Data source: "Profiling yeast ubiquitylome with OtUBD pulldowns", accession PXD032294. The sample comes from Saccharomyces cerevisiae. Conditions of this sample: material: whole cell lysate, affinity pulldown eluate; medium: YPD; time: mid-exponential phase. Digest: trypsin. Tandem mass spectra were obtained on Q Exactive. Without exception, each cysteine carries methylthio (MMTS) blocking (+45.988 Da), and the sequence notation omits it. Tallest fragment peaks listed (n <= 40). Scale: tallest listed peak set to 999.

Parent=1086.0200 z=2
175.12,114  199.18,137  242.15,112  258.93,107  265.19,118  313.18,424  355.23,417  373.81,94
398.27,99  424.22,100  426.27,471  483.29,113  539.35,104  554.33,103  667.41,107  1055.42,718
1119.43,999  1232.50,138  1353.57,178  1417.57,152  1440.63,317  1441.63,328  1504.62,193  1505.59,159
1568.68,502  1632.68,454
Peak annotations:
m/z 1119.43: y9
m/z 1055.42: y9-64
m/z 1568.68: y15-64
m/z 426.27: b4
m/z 1632.68: y15
m/z 313.18: internal-IQA
m/z 355.23: b3
m/z 1504.62: y13
m/z 1417.57: y12
m/z 1232.50: y10
m/z 199.18: a2
m/z 175.12: y1
m/z 242.15: internal-IQ
m/z 667.41: b7
m/z 539.35: b5
m/z 398.27: a4
Peptide: LIQALGASGQLPSVCSYM[Oxidation]DR
ID confidence: 60%
Competing matches: IIQALGASGQLPSVCSYM[Oxidation]DR 30%